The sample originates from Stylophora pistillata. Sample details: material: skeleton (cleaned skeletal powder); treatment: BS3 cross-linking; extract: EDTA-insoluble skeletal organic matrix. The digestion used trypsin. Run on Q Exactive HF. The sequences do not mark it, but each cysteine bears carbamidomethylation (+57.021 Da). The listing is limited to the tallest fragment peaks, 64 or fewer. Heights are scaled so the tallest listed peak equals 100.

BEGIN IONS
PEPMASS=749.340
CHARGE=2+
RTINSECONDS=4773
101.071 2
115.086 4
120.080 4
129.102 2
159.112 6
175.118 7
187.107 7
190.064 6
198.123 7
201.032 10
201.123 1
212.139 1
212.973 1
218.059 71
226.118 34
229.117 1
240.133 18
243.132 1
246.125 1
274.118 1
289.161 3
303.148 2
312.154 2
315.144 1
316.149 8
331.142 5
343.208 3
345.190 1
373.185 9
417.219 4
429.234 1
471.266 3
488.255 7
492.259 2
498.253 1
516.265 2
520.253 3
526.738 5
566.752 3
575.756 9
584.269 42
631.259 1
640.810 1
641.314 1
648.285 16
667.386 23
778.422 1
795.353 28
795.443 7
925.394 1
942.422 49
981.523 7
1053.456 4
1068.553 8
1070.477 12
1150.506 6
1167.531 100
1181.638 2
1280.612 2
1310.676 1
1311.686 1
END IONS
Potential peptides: {"GCIPQFFCAQNR": "99%"}
PTMs: only the fixed ones
Cleavages seen: 10 of 11
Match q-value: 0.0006
From protein: Deleted in malignant brain tumors 1 protein (Dmbt1, A0A2B4SUF2)
Ions assigned: 101.071: immonium Q | 120.080: immonium F | 175.118: y1 | 190.064: a2 | 198.123: int(PQ-CO) | 218.059: b2 | 226.118: int(PQ) | 289.161: y2 | 303.148: a3 | 331.142: b3 | 373.185: int(PQF) | 417.219: y3 | 488.255: y4 | 520.253: int(PQFF) | 575.756: y9-NH3^2 | 584.269: y9^2 | 631.259: y5-NH3 | 640.810: y10^2 | 641.314: y10^2 iso1 | 648.285: y5 | 795.353: y6 | 925.394: y7-NH3 | 942.422: y7 | 1053.456: y8-NH3 | 1070.477: y8 | 1150.506: y9-NH3 | 1167.531: y9 | 1280.612: y10